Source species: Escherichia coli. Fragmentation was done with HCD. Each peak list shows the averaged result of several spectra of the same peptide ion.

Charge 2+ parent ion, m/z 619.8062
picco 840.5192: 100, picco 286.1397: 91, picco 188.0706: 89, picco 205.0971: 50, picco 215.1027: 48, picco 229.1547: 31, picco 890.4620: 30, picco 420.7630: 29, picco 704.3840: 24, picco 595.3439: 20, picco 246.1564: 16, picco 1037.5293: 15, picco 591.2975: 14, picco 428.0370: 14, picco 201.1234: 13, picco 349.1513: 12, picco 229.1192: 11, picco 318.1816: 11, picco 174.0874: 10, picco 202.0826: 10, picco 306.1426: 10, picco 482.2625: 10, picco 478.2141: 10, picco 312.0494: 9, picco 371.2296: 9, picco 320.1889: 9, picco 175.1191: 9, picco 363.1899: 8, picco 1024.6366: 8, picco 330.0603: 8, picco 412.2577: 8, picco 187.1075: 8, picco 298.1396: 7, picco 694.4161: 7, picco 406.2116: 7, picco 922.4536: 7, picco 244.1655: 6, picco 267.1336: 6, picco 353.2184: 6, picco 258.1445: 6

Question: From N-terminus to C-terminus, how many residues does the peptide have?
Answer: Peptide length = 10 residues.

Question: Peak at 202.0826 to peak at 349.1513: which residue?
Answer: The step is 147.0687; phenylalanine (F) has residue mass 147.0684 and matches it.

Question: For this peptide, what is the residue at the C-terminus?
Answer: Lysine, K.

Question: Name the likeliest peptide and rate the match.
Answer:
- NSFWLLDSEK | high

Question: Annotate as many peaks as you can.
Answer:
* 174.0874 = a2
* 202.0826 = b2
* 258.1445 = y2-H2O
* 349.1513 = b3
* 363.1899 = y3
* 478.2141 = y4
* 591.2975 = y5
* 704.3840 = y6
* 890.4620 = y7
* 1037.5293 = y8